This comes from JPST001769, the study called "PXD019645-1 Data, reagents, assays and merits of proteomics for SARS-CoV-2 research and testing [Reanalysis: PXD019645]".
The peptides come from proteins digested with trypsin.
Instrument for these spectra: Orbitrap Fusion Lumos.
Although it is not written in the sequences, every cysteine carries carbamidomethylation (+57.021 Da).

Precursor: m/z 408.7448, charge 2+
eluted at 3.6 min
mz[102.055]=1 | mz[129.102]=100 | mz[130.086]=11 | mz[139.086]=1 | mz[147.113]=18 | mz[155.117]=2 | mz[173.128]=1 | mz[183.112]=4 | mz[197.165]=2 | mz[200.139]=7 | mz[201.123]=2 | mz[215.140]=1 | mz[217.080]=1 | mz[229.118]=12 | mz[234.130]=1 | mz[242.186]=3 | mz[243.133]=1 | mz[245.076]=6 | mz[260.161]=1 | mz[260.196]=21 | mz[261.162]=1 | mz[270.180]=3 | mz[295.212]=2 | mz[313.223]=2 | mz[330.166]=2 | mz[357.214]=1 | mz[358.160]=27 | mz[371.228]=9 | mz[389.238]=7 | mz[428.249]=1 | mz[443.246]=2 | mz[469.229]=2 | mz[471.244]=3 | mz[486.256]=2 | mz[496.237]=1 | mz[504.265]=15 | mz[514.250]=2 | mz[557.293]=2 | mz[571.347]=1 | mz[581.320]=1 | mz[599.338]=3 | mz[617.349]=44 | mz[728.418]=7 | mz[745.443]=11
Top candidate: AKLDELK
Conf.: tentative, 50%
Lower-ranked matches: AKIDEIK, tentative, 50%
Precursor neutral mass: 815.475 Da
Interpreted peaks under the best match:
102.06: immonium E
129.10: y1-H2O
130.09: y1-NH3
147.11: y1
183.11: b2-NH3
200.14: b2
201.12: LD-CO internal
215.14: EL-CO internal
217.08: DE-CO internal
229.12: LD internal
242.19: y2-H2O
243.13: EL internal
245.08: DE internal
260.20: y2
295.21: b3-H2O
313.22: b3
357.21: KLD internal
358.16: LDE internal
371.23: y3-H2O
389.24: y3
428.25: b4
471.24: LDEL internal
486.26: y4-H2O
504.27: y4
557.29: b5
599.34: y5-H2O
617.35: y5
728.42: y6-NH3
745.44: y6